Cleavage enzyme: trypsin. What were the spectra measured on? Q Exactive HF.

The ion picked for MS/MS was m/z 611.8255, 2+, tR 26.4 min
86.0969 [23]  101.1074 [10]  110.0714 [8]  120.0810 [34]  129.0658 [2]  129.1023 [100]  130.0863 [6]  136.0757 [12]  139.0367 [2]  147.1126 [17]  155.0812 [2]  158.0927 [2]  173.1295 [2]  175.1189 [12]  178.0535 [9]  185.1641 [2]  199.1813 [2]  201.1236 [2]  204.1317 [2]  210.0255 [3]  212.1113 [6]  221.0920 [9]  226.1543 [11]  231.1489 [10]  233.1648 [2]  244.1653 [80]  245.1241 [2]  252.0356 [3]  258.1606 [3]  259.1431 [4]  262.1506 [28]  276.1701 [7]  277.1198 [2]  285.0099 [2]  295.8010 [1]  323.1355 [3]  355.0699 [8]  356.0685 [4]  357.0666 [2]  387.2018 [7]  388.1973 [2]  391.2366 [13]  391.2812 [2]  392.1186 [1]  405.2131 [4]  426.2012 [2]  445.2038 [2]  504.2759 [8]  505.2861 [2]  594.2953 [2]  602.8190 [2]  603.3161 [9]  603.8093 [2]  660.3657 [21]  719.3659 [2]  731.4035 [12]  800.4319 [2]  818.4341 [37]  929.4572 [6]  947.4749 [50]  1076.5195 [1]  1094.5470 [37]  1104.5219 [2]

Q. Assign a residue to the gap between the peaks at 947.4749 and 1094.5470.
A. Observed 147.0721, residue mass 147.0684, matched to phenylalanine (F).

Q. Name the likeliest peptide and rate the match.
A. KFESAGVIESR (prob. 99%)

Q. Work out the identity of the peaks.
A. 175.12 y1 | 262.15 y2 | 504.28 y4 | 660.37 y6 | 731.40 y7 | 818.43 y8 | 947.47 y9 | 1094.55 y10 | 276.17 b2 | 405.21 b3 | 719.37 b7 | 158.09 y1-NH3 | 245.12 y2-NH3 | 800.43 y8-H2O | 258.16 b2-H2O | 259.14 b2-NH3 | 387.20 b3-H2O | 101.11 a1 | 602.82 precursor-H2O 2+ | 603.32 precursor-NH3 2+ | 129.07 internal AG | 277.12 internal FE | 86.10 Imm-L/I | 120.08 Imm-F

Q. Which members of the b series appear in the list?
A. b2, b3 and b7.